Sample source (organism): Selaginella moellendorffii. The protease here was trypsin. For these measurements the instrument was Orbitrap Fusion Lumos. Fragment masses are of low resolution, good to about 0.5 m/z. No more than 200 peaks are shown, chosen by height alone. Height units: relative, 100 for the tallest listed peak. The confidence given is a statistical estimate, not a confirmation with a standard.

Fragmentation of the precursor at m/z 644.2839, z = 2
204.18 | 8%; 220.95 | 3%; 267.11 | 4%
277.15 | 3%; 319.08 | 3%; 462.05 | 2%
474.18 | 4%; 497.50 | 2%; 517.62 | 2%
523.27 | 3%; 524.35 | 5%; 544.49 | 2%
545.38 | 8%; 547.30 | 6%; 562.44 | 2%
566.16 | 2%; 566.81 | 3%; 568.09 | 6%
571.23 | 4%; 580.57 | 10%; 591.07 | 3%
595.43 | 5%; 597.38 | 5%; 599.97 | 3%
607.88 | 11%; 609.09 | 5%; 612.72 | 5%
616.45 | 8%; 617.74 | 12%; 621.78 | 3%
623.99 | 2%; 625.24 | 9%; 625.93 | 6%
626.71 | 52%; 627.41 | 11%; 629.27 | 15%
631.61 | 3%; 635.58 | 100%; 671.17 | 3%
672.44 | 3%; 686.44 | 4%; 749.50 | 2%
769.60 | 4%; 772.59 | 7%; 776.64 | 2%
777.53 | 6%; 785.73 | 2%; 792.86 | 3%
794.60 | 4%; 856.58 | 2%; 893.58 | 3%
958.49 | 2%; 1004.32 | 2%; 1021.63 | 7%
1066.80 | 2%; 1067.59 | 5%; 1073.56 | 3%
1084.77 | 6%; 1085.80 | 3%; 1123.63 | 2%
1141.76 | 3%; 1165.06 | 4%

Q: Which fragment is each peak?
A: 204.18 is y2 | 1021.63 is y9 | 267.11 is b2 | 497.50 is b4 | 672.44 is y6-H2O | 1123.63 is b10-H2O | 635.58 is p-H2O++

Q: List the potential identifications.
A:
1. EHETTSHFDGK (high, 90%)